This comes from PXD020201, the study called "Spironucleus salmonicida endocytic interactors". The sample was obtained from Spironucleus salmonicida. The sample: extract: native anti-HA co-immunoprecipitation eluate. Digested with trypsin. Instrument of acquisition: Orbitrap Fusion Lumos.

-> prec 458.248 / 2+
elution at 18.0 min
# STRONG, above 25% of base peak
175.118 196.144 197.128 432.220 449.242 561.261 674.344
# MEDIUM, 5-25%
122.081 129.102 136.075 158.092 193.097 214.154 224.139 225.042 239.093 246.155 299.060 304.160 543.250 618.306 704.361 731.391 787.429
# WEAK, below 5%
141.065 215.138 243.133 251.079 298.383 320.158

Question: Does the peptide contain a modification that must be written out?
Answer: No, none.

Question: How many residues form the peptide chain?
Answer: Residues: 7.

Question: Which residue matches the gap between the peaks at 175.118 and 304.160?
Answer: The gap amounts to 129.042; the matching residue is glutamate (E) at residue mass 129.043.

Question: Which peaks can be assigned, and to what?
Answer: {"158.092": "y1-NH3", "175.118": "y1", "214.154": "a2", "215.138": "internal LE-CO", "224.139": "b2-H2O", "243.133": "internal LE", "304.160": "y2", "432.220": "y3", "449.242": "precursor-H2O^2", "543.250": "y4-H2O", "561.261": "y4", "674.344": "y5", "787.429": "y6"}

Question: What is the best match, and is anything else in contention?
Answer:
#1 QLLEQER | highly likely
#2 QIIEQER | less likely

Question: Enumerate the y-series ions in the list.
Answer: y1, y2, y3, y4, y5 and y6.

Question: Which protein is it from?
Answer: Dynein regulatory complex protein 9 (SS50377_14711, V6LL71), residues 311 to 317; number of other genes with the same peptide: 2.

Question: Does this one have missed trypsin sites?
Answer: Missed cleavages: none.

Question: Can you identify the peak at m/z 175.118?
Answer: At m/z 175.118: y1, corresponding to the last residue (R), charge 1+.